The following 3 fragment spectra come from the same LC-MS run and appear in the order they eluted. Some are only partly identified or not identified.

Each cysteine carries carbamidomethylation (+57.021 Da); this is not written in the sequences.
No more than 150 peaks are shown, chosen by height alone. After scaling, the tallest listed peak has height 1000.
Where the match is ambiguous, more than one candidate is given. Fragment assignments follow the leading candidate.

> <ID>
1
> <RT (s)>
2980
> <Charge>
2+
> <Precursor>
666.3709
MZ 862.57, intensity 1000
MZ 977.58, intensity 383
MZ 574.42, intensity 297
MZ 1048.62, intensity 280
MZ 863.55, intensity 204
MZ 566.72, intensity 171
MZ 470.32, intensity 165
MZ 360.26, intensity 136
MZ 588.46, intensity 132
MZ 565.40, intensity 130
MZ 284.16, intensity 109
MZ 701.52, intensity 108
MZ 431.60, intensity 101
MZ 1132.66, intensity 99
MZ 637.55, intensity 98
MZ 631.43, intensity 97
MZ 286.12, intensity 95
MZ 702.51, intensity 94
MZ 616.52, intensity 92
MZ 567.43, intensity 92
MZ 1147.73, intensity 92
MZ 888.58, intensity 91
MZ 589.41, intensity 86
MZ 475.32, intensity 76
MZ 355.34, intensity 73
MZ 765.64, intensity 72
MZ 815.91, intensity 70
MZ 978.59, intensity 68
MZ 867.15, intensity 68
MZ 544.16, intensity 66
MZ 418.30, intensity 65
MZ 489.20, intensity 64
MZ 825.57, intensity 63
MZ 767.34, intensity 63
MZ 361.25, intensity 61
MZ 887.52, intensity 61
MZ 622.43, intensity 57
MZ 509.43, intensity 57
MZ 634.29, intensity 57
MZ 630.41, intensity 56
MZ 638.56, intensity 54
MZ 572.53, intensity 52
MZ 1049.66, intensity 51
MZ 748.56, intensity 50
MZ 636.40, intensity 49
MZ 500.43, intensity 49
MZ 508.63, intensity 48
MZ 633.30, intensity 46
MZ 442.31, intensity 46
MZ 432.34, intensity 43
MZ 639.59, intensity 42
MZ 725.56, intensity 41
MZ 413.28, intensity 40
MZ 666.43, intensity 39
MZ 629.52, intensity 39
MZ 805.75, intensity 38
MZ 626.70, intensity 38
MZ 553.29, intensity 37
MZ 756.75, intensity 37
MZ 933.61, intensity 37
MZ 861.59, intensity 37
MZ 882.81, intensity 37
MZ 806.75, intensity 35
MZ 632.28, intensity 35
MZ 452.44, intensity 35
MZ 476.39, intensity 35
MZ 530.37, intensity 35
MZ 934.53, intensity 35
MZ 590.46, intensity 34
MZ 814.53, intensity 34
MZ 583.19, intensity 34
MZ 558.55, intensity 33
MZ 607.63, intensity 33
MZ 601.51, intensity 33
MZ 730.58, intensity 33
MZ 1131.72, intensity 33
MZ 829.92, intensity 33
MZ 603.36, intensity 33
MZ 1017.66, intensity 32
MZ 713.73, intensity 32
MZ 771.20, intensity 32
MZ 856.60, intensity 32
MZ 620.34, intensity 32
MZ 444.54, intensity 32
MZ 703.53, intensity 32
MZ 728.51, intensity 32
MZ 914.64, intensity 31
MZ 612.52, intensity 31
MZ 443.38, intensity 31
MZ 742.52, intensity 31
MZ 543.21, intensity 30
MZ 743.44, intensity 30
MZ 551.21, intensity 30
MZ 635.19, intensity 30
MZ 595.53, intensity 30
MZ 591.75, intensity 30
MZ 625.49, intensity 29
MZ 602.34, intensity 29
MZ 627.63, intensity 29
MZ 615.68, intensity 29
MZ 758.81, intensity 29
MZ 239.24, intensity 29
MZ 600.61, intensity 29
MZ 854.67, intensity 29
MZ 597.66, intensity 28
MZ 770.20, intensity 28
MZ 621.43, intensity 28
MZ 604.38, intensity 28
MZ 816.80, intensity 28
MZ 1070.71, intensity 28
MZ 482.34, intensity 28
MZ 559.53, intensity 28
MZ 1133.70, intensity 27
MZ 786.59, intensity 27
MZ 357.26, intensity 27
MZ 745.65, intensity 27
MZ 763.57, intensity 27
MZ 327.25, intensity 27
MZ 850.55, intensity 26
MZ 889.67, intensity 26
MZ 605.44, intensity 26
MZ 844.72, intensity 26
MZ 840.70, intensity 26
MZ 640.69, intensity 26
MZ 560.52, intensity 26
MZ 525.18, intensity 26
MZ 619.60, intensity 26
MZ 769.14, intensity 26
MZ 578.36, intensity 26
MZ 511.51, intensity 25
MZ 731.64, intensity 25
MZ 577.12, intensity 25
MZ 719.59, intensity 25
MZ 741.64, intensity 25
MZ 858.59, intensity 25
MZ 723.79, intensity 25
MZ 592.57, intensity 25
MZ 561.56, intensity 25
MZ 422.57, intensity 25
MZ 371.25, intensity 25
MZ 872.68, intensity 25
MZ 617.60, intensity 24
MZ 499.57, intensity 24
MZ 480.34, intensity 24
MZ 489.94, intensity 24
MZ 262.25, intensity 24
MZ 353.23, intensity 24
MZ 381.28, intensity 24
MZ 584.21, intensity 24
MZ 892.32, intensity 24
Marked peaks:
y(3) +KS[Formyl]R: 418.30
y(4) +F: 565.40
y(7) +PVT: 862.57
y(8) +D: 977.58
y(9) +A: 1048.62
y(10) +V: 1147.73
y(10)^2: 574.42
b(3) +AIV: 284.16
b(4) +A: 355.34
b(5) +D: 470.32
b(6) +P: 567.43
b(9) +VTF: 914.64
a(5): 442.31
y(7)+i: 863.55
y(8)+i: 978.59
y(9)+i: 1049.66
Match: AIVADPVTFKS[Formyl]R
Conf.: 0.60
Alternative assignments: AIVADPVTFK[Formyl]SR (prob. 0.30)

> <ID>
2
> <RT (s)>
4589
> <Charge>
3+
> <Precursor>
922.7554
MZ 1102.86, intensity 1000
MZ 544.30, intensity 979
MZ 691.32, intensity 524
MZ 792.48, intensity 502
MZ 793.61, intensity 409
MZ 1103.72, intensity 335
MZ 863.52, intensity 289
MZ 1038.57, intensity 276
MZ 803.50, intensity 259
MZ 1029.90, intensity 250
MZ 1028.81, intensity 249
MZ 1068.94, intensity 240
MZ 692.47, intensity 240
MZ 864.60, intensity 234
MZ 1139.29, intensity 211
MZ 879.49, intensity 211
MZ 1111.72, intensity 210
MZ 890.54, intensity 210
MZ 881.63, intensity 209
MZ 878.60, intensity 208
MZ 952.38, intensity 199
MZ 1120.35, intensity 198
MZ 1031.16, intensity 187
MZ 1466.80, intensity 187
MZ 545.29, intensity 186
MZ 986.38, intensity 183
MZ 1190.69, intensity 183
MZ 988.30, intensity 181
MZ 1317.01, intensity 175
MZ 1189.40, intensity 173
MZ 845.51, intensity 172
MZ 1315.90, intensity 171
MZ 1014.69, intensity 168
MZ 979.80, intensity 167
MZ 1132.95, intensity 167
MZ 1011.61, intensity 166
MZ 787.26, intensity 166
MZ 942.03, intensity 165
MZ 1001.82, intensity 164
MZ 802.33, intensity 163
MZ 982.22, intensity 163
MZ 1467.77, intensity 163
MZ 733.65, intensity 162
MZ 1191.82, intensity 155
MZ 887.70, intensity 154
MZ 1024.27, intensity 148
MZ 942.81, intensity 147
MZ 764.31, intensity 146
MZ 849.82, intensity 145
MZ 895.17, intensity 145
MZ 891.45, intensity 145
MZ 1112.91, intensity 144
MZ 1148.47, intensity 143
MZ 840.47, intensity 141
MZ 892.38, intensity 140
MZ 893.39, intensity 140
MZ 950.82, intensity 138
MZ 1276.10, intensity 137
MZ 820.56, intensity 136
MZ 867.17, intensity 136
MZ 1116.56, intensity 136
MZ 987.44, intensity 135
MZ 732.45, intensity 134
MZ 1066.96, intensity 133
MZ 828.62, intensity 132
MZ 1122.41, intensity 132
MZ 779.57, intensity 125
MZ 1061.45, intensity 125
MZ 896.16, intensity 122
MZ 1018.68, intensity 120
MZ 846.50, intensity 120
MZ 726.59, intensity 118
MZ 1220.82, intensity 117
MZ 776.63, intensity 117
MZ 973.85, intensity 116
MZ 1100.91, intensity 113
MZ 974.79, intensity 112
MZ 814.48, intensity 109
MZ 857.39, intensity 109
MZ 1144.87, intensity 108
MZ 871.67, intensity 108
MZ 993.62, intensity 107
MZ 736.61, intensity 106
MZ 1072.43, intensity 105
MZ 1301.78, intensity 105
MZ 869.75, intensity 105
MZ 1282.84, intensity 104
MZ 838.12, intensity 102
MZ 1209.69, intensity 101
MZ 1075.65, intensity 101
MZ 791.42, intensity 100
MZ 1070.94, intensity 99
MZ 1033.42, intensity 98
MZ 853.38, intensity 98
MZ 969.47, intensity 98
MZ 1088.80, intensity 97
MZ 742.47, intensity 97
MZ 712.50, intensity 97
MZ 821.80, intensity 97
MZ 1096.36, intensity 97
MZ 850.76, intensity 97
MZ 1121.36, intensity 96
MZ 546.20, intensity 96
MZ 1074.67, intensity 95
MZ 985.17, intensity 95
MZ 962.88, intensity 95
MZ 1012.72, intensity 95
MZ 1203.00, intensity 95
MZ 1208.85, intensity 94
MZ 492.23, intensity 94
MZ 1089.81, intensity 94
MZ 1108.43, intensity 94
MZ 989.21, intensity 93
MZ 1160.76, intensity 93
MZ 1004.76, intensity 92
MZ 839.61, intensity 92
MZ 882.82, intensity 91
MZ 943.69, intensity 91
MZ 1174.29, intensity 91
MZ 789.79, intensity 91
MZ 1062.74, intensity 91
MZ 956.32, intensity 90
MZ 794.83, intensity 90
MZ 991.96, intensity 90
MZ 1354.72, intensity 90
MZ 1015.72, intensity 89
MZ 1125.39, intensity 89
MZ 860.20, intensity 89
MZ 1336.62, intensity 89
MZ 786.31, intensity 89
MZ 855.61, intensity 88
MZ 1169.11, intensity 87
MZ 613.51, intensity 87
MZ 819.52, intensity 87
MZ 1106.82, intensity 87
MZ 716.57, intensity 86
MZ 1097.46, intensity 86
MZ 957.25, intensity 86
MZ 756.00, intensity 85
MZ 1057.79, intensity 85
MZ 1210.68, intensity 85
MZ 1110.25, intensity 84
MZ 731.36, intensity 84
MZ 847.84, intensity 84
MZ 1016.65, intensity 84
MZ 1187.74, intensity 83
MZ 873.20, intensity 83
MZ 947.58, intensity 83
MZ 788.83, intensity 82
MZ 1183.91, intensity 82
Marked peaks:
y(5): 544.30
y(6) +F: 691.32
y(7) +T: 792.48
y(8) +A: 863.52
y(15)^2: 890.54
b(6): 613.51
b(7) +E: 742.47
b(8) +D: 857.39
b(11) +EGM[Oxidation]: 1190.69
b(13) +YI: 1466.80
b(15)^2 +CE: 878.60
b(19)^2: 1111.72
b(19)-H2O^2: 1102.86
y(5)+i: 545.29
y(6)+i: 692.47
b(11)+i: 1191.82
b(13)+i: 1467.77
Match: LSGLELEDEGM[Oxidation]YICEFATFPTGNR selected as M+1
Conf.: 0.90

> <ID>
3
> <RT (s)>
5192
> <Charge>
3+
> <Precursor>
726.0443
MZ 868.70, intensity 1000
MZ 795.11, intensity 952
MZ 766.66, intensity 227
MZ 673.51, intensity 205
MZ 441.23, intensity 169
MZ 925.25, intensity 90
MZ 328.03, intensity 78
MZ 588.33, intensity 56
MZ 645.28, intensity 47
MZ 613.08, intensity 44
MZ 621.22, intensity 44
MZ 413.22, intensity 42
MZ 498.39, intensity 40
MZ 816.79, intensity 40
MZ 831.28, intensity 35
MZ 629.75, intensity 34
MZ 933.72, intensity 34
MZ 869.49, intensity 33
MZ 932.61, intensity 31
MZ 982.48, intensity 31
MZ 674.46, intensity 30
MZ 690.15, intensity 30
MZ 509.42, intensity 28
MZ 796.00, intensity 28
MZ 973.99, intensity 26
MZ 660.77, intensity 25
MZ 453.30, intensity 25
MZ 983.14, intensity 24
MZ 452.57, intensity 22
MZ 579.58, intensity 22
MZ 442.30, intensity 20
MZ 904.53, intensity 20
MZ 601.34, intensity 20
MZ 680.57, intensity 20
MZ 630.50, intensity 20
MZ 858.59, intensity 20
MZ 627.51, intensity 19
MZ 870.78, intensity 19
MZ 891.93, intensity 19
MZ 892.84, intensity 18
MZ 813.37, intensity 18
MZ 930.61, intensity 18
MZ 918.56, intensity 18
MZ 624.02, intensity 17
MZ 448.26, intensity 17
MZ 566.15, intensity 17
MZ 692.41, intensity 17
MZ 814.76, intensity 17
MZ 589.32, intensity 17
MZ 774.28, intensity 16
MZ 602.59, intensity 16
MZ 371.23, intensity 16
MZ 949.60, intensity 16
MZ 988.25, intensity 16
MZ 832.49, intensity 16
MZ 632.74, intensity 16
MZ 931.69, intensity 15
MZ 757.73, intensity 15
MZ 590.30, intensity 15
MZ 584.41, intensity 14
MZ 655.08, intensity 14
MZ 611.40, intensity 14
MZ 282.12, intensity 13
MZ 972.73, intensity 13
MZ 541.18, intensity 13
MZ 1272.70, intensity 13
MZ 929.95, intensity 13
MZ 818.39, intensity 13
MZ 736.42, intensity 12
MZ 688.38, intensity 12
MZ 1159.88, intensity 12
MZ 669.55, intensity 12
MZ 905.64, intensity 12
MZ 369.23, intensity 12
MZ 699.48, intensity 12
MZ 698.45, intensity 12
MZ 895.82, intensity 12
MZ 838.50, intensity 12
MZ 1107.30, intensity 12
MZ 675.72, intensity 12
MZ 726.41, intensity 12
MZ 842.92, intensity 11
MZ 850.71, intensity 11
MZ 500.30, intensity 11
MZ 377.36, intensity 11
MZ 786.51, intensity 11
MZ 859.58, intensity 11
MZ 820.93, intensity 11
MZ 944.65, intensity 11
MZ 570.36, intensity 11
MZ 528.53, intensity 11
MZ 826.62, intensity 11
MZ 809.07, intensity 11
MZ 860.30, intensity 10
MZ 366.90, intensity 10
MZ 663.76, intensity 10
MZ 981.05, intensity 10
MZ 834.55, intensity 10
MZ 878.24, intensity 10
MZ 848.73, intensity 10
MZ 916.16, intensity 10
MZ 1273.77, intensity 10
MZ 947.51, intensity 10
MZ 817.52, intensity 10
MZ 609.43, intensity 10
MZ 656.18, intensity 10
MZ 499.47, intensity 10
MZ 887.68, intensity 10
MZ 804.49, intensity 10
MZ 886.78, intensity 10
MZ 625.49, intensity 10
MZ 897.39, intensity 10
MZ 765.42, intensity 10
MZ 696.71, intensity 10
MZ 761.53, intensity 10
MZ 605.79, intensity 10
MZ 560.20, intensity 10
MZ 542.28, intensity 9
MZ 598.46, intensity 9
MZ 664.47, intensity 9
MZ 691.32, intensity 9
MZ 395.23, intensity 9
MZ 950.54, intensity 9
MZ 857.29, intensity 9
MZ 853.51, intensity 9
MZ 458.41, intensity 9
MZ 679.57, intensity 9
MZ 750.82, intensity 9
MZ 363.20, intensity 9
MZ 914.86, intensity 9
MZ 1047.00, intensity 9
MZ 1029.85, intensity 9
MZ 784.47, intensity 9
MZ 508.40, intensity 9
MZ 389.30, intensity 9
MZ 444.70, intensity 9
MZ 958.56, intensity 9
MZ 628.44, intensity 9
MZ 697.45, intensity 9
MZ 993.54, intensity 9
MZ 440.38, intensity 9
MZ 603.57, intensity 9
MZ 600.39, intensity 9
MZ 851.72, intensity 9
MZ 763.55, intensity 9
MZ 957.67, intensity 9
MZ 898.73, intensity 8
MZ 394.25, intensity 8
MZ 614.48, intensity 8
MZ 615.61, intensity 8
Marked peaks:
y(7): 904.53
y(8)^2 +I: 509.42
y(10)^2 +QL: 629.75
y(11)^2 +S: 673.51
y(13)^2 +GW: 795.11
y(14)^2 +F: 868.70
y(15)^2 +L: 925.25
y(16)^2 +D: 982.48
b(3) +[Formyl]-LAD: 328.03
b(4) +L: 441.23
b(5) +F: 588.33
b(6) +G: 645.28
b(7) +W: 831.28
a(4): 413.22
y(12)^2 or b(13)-H2O^2: 766.66
b(4)+i: 442.30
b(5)+i: 589.32
y(7)+i: 905.64
Match: [Formyl]-LADLFGWSQLIYNHITTR
Conf.: 0.90

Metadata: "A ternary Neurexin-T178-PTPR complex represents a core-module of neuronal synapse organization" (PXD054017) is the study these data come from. Organisms in this study: Mus musculus and Rattus norvegicus. Recorded for this sample: material: brain membrane fraction; treatment: affinity purification with anti-NRX1-3; method: Orbitrap Elite, CID top10. Protein cleavage by trypsin. MS2 fragmentation method: CID. Fragment tolerance: 0.5 m/z.